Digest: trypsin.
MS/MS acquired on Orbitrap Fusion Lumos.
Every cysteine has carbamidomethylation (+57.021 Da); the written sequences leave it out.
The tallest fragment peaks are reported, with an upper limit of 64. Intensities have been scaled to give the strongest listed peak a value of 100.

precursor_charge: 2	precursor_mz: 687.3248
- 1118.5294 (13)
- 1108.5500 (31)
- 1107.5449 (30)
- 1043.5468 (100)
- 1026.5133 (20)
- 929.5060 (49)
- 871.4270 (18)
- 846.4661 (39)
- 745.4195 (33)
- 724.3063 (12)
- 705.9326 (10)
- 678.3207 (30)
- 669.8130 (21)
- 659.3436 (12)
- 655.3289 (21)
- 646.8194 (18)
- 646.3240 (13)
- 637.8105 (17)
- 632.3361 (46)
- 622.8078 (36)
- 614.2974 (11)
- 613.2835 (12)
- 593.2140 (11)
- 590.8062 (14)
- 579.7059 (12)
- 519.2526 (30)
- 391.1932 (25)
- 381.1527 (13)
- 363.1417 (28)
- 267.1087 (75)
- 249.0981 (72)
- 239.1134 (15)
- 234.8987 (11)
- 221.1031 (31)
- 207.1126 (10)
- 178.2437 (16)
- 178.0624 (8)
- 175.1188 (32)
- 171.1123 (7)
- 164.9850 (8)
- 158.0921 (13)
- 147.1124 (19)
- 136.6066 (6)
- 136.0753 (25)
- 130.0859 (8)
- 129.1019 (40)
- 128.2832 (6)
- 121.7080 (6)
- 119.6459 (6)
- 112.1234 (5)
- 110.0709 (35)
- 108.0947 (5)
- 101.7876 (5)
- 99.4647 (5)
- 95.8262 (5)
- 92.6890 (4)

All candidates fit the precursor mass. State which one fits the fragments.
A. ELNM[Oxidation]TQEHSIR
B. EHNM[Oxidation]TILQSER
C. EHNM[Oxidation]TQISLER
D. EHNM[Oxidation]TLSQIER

B: EHNM[Oxidation]TILQSER.

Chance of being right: 99%
Fragment ions: {"y(9)-CH4SO": 1043.5468, "b(2)": 267.1087, "b(2)-H2O": 249.0981, "y(8)-CH4SO": 929.5060, "y(5)": 632.3361, "y(7)": 846.4661, "y(10)^2": 622.8078, "immonium H": 110.0709, "y(6)": 745.4195, "y(1)": 175.1188, "y(9) M+1": 1108.5500, "y(9)": 1107.5449, "y(4)": 519.2526, "prec-H2O^2": 678.3207, "b(3)-H2O": 363.1417, "y(3)": 391.1932, "prec-CH4SO^2": 655.3289, "a(2)": 239.1134, "y(10)-CH4SO^2": 590.8062, "b(3)": 381.1527, "y(1)-NH3": 158.0921, "b(6)-H2O": 724.3063, "y(10)-NH3^2": 614.2974}